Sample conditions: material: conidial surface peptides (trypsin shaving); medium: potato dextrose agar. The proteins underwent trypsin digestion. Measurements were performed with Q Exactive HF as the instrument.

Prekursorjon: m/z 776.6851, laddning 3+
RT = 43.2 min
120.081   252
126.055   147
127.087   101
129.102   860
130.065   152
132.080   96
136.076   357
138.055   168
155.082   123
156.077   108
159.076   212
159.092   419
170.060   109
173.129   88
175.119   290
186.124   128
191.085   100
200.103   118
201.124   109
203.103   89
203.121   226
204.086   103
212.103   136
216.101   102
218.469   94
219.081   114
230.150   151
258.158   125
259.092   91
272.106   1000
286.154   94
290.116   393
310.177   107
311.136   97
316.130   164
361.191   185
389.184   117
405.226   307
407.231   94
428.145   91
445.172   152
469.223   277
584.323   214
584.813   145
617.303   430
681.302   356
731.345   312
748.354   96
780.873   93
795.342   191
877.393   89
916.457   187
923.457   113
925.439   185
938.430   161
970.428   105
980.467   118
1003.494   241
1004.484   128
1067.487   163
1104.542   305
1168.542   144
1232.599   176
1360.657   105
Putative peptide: ASMVWEEAQQTSGKNPDFM[Oxidation]R
Reliability: confident, 99%
Not ruled out: none
Modified residues: oxidation on M19 | Precursor error: +1.0 ppm | Intensity explained: 56% | Bond coverage: 12 of 19 | Neutral mass: 2327.033 Da
Assignments: 175.119 (y1), 469.223 (y3), 681.302 (y5), 795.342 (y6), 980.467 (y8), 1067.487 (y9), 1168.542 (y10), 748.354 (y13^2+), 877.393 (y15^2+), 970.428 (y16^2+), 159.076 (b2), 290.116 (b3), 389.184 (b4), 258.158 (y2-CH4SO), 405.226 (y3-CH4SO), 617.303 (y5-CH4SO), 731.345 (y6-CH4SO), 916.457 (y8-CH4SO), 1003.494 (y9-CH4SO), 1104.542 (y10-CH4SO), 1232.599 (y11-CH4SO), 1360.657 (y12-CH4SO), 938.430 (y16-CH4SO^2+), 272.106 (b3-H2O), 361.191 (a4), 445.172 (internal-WEE), 120.081 (immonium F), 159.092 (immonium W)